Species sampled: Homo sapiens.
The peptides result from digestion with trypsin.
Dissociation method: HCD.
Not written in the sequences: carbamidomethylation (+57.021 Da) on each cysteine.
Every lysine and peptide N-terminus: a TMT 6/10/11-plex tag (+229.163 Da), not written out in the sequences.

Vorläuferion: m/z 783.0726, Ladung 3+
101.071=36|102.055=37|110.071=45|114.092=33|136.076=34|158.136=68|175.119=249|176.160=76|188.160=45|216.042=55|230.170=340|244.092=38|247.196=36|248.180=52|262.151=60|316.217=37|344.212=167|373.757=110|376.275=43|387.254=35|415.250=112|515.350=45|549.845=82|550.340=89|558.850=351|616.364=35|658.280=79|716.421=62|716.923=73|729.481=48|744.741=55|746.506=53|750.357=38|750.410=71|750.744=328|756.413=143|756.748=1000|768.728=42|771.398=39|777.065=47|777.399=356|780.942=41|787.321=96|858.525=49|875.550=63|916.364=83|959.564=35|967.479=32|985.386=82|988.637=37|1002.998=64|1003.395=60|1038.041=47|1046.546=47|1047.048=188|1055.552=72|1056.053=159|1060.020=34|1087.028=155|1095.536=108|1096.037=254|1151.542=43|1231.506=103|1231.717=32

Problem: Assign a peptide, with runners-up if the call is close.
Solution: NAY(ph)EESLDQLETLKR
P(correct): 99%

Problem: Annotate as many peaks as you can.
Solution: precursor-NH3+++ at 777.399; y7++ at 558.850; whole tag at 230.170; y1 at 175.119; b1 at 344.212; b2 at 415.250; y4++ at 373.757; b8 at 1231.506; b4 at 787.321; y7-NH3++ at 550.340; b5 at 916.364; b6-H2O at 985.386; y7-H2O++ at 549.845; b3 at 658.280; y10++ M+1 at 716.923; precursor-H3PO4+++ at 750.410; y5 at 875.550; y10++ at 716.421; b6 at 1003.395; imm. Y(ph) at 216.042; y4 at 746.506; y5-NH3 at 858.525; y4-NH3 at 729.481; precursor-H2O+++ at 777.065; y2-NH3 at 515.350; y11++ at 780.942; internal-DQ at 244.092; imm. E at 102.055; a1 at 316.217; y6 at 988.637; imm. Q at 101.071; y8++ at 616.364; a2 at 387.254; imm. Y at 136.076; y8 at 1231.717

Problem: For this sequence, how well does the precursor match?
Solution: The mass error is +3.6 ppm, as the calculated m/z is 783.0697.

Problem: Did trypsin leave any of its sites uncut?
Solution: 1, after K14.

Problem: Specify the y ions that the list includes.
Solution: y1, y4, y5, y6, y7, y8, y10 and y11.

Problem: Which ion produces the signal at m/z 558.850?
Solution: m/z: 558.850 | Ion: y7++ | Description: the last 7 residues (QLETLKR), charge 2+